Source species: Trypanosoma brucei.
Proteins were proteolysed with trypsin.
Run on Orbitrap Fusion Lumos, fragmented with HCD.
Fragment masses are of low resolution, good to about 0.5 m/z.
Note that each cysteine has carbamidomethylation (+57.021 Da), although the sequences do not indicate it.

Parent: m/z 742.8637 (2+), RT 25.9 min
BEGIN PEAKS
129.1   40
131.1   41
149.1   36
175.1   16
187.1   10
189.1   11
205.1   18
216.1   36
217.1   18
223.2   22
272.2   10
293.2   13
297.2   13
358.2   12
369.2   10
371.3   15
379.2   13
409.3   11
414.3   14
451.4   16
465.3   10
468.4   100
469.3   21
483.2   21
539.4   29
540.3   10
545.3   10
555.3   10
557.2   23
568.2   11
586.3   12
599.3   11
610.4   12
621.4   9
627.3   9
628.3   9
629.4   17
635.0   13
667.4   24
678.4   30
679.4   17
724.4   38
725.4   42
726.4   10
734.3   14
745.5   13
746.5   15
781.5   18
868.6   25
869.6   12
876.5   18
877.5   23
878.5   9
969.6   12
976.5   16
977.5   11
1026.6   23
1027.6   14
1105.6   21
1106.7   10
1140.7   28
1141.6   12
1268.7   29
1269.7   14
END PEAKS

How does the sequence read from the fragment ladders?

Since the precursor at m/z 742.8637 has charge 2+, its neutral mass is 1483.713 Da.

y series, C-terminal residue first, counted from water plus a proton (19.018):
y? 371.3: +352.3 = residues left unassigned
y? 468.4: +97.1 = P
y? 539.4: +71.0 = A
y? 610.4: +71.0 = A
y? 667.4: +57.0 = G
y? 781.5: +114.1 = N
y? 868.6: +87.1 = S
y? 969.6: +101.0 = T
y? 1026.6: +57.0 = G
y? 1140.7: +114.1 = N
y? 1268.7: +128.0 = K/Q
From the final y ion to the whole peptide (MH+): 216.0 = a gap (could be D + T, or E + S, in either order)

Combined: <gap 216.0>(K/Q)NGTSNGAAP<gap 352.3>. These steps give only the mass of each gap.

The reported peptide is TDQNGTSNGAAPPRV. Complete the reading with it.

Gap 216.0 -> TD (216.075)
Gap 352.3 -> PRV (352.222)
Total: 1483.702 Da calculated, 1483.713 Da from the precursor.

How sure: very strong, 99%
Peak labels:
371.3 → y3
468.4 → y4
539.4 → y5
610.4 → y6
667.4 → y7
781.5 → y8
868.6 → y9
969.6 → y10
1026.6 → y11
1140.7 → y12
1268.7 → y13
635.0 → y13++
217.1 → b2
599.3 → b6-H2O
189.1 → a2
469.3 → y4 13C
540.3 → y5 13C
869.6 → y9 13C
1027.6 → y11 13C
1141.6 → y12 13C
1269.7 → y13 13C